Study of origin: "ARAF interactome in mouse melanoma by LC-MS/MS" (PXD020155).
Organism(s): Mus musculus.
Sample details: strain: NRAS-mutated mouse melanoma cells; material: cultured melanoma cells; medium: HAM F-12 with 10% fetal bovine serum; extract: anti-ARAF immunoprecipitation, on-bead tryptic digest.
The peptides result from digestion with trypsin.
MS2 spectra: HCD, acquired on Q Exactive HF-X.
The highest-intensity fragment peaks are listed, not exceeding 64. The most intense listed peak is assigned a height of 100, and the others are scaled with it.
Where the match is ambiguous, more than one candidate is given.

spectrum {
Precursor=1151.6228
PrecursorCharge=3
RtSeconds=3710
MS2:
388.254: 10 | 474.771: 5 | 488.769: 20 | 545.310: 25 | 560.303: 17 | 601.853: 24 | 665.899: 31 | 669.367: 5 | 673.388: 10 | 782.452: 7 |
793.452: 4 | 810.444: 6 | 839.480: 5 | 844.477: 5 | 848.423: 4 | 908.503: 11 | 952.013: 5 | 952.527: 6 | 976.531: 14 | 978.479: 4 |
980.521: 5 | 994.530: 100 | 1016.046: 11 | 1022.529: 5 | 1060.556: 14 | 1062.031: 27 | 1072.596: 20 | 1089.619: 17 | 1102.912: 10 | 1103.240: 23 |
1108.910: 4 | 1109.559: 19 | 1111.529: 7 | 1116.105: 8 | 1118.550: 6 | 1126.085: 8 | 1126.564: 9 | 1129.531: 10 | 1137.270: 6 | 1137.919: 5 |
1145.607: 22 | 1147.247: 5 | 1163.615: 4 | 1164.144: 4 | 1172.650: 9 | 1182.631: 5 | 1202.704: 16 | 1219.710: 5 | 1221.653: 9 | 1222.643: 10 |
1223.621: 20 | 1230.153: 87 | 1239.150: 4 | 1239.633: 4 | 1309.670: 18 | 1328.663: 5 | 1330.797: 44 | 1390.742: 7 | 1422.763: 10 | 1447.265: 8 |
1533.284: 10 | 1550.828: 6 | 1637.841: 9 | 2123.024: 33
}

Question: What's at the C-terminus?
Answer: Lysine, i.e. K.

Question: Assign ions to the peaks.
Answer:
ion	m/z
y3 +LQK	388.254
y5 +GD	560.303
y6 +I	673.388
y7 +H	810.444
y9 +PS	994.530
y10 +D	1109.559
y11 +L	1222.643
y12 +S	1309.670
y13 +L	1422.763
y15 +GA	1550.828
y16 +S	1637.841
y21	2123.024
y21^2	1062.031
y22^2 +K	1126.085
y23^2 +L	1182.631
y24^2 +I	1239.150
b6	669.367
b7 +L	782.452
b8 +G	839.480
b9 +H	976.531
b9^2	488.769
b10 +I	1089.619
b10^2	545.310
b11 +L	1202.704
b11^2	601.853
b12 +K	1330.797
b12^2	665.899
b15^2 +PGT	793.452
b17^2 +TE	908.503
b18^2 +S	952.013
b19^2 +G	980.521
b20^2 +A	1016.046
b21^2 +L	1072.596
b22^2 +S	1116.105
b23^2 +L	1172.650
b24^2 +D	1230.153
b27^2 +PSH	1390.742
b28^2 +I	1447.265
b30^2 +GD	1533.284
b23-17^2	1164.144
b24-17^2	1221.653
p-18^3	1145.607

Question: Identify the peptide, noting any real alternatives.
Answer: RTSPQVLGHILKPGTTESGALSLDPSHIGDLQK
Match confidence: 0.99

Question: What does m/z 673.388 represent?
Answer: That's y6 at m/z 673.388, in other words the last 6 residues (IGDLQK), charge 1+.

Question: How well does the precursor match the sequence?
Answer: The computed m/z is 1151.6214; the error is therefore +1.2 ppm.

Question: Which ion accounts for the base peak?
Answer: You are looking at y9 at m/z 994.530, which corresponds to the last 9 residues (PSHIGDLQK), charge 1+.

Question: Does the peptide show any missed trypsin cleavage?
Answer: No cut occurred after R1, so the count is 1.